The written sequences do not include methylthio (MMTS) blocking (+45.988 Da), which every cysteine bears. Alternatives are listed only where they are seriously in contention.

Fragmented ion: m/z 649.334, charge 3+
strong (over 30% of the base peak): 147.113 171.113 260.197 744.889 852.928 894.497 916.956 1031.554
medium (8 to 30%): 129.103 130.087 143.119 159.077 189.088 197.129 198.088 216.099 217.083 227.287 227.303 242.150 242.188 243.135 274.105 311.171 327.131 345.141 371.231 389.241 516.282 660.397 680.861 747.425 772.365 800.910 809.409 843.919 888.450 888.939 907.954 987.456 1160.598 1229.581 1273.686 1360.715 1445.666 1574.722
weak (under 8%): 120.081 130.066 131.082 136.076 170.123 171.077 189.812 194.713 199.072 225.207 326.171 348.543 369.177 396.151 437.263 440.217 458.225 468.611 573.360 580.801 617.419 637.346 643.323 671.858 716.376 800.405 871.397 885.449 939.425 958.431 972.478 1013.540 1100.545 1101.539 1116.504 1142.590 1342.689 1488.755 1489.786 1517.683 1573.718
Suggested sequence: LGASEGASLEHFSSALELK [very high, 99%]
Modified residues: none
Monoisotopic mass: 1944.9793 Da
Intensity explained: 74%
Backbone bonds with an ion: 17 of 18
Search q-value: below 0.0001
Measured neutral mass: 1944.980 Da
Labelled peaks: 171.11 [b2], 260.20 [y2], 852.93 [y16^2], 744.89 [y14^2], 1031.55 [y9], 147.11 [y1], 916.96 [y18^2], 894.50 [y8], 809.41 [y15^2], 1160.60 [y10], 129.10 [y1-18], 747.43 [y7], 680.86 [y12^2], 143.12 [a2], 242.15 [b3], 130.09 [y1-17], 217.08 [internal SE], 159.08 [internal AS], 907.95 [y18-18^2], 1360.72 [y12], 389.24 [y3], 371.23 [y3-18], 274.11 [internal SEG], 888.45 [y17^2], 1273.69 [y11], 216.10 [internal GAS], 198.09 [internal GAS-18], 345.14 [internal GASE], 189.09 [internal SE-28], 311.17 [b4-18], 660.40 [y6], 843.92 [y16-18^2], 516.28 [y9^2], 242.19 [y2-18], 243.14 [internal LE], 131.08 [internal AS-28], 637.35 [y11^2], 458.23 [b5], 580.80 [y10^2], 671.86 [y12-18^2], 800.41 [y15-18^2], 199.07 [internal SE-18], 440.22 [b5-18], 573.36 [y5], 1142.59 [y10-18], 716.38 [y13^2], 1342.69 [y12-18], 120.08 [imm F], 1013.54 [y9-18]

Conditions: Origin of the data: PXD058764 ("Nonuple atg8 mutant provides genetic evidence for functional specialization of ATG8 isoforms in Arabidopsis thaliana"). The analysed material came from Arabidopsis thaliana. Experimental condition: strain: Col-0; material: seedlings, 7-day-old; extract: streptavidin pull-down of biotinylated proteins, on-bead trypsin digest. Digestion was done with trypsin. Fragmentation: HCD; instrument: Orbitrap Exploris 480.